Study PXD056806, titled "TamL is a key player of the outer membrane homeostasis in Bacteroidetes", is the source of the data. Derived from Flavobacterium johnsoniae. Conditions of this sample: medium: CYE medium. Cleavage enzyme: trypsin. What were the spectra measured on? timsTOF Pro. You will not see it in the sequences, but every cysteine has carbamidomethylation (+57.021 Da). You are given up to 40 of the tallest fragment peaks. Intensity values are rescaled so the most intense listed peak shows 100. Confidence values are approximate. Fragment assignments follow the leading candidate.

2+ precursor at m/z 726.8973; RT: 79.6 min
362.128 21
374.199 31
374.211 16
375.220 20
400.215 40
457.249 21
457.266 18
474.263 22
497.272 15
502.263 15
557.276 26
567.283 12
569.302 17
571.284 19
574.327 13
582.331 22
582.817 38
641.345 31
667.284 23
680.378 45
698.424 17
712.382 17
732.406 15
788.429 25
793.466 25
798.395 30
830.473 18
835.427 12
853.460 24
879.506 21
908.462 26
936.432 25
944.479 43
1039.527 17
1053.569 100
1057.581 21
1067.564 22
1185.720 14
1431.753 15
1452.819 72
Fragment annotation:
y4: 567.283
y5 +I: 680.378
y6 +L: 793.466
y8 +PY: 1053.569
b4: 400.215
b5 +P: 497.272
y9-NH3++: 582.817
internal IQPY: 502.263
Proposed peptide: ASIQPYLISWFK (prob. 90%)
PTMs: none
Elemental formula: C72H105N15O17
Precursor error: -0.9 ppm
Intensity explained: 28%
Bond coverage: 5 of 11
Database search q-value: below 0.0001
Protein match: Serine aminopeptidase S33 domain-containing protein (SAMN05444388_101195, A0A1M5G022)